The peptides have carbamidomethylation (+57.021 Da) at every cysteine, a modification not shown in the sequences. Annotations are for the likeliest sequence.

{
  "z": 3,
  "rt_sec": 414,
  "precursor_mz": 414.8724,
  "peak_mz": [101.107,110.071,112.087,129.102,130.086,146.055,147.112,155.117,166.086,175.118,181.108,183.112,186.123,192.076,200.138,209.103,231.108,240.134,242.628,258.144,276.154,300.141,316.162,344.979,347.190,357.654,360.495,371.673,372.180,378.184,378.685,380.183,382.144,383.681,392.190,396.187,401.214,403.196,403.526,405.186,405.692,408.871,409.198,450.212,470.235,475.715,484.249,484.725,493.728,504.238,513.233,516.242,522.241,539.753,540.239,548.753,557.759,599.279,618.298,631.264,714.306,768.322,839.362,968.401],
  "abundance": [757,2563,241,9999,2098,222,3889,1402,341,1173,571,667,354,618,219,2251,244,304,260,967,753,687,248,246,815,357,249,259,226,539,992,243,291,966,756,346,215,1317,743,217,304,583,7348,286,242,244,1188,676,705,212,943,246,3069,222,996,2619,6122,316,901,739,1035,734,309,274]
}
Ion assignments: 147.112: y_1 +K, 276.154: y_2 +E, 347.190: y_3 +A, 484.249: y_4 +H, 242.628: y_4(2+), 599.279: y_5 +D, 300.141: y_5(2+), 714.306: y_6 +N[Deamidated], 357.654: y_6(2+), 450.212: y_8(2+) +GK, 493.728: y_9(2+) +S, 522.241: y_10(2+) +G, 557.759: y_11(2+) +A, 200.138: b_2 +KA, 401.214: b_5 +GSG, 380.183: b_8(2+) +KN[Deamidated]D, 548.753: b_11(2+) +HAE, 129.102: y_1-H2O, 130.086: y_1-NH3, 258.144: y_2-H2O, 484.725: y_9-H2O(2+), 513.233: y_10-H2O(2+), 183.112: b_2-NH3, 240.134: b_3-NH3, 371.673: b_8-NH3(2+), 475.715: b_10-NH3(2+), 540.239: b_11-NH3(2+), 101.107: a_1, 408.871: parent-H2O(3+), 409.198: parent-NH3(3+), 181.108: HA-CO internal, 186.123: GK internal, 209.103: HA internal, 110.071: H immonium
Possible identities:
1. KAGSGKN[Deamidated]DHAEK (secure, 99%)
Modified residues: deamidation on N7; Calculated monoisotopic mass: 1241.6000 Da; Protein match: Ran-specific GTPase-activating protein (RANBP1, P43487); Protein positions: 168-179

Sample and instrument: The biological source of the sample is Homo sapiens. The sample: material: primary fallopian tube epithelial cells. Digest: trypsin. MS/MS fragmentation: HCD.